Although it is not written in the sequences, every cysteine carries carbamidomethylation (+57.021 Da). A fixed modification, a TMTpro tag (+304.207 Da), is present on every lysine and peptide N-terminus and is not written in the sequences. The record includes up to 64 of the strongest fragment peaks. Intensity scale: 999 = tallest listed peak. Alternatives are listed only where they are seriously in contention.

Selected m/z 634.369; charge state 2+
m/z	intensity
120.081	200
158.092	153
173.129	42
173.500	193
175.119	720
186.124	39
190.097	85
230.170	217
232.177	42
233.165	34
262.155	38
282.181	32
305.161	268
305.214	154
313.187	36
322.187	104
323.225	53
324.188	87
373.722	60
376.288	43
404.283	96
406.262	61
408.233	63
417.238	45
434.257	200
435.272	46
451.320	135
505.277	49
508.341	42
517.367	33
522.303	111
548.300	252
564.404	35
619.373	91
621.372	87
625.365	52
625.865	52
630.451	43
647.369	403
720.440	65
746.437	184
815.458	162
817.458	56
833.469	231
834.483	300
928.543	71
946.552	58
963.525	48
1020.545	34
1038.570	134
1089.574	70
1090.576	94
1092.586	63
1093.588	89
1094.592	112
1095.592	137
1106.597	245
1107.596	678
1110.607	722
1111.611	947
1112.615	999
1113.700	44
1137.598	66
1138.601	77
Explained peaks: y1 +R 175.12, y2 +F 322.19, y3 +L 435.27, y4 +S 522.30, y5 +V 621.37, y6 +V 720.44, y7 +N 834.48, b1 +E 434.26, b2 +N 548.30, b3 +V 647.37, b4 +V 746.44, b5 +S 833.47, b6 +L 946.55, y1-NH3 158.09, y2-NH3 305.16, y4-NH3 505.28, y7-NH3 817.46, b5-H2O 815.46, b6-H2O 928.54, a1 406.26, a3 619.37, p-H2O^2 625.37, internal NVV 313.19, imm. F 120.08, cleaved tag 305.21, p-H2O^2 M+1 625.87
Possible peptides:
1. ENVVSLFR (99%)
Elemental formula: C51[13C]7H95N13[15N]2O16
Calculated mass: 1266.7257 Da
Bond coverage: 7 of 7
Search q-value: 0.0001
From protein: Tetratricopeptide repeat protein 39B (Ttc39b, D3ZC96)
Species: Rattus norvegicus
Measured neutral mass: 1266.723 Da
Residues whose order the peaks leave open: none

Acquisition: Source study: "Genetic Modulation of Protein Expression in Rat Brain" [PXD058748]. This one is from Rattus norvegicus. The sample: material: whole brain. Proteins were proteolysed with trypsin. How were the spectra acquired? On Orbitrap Fusion, using HCD.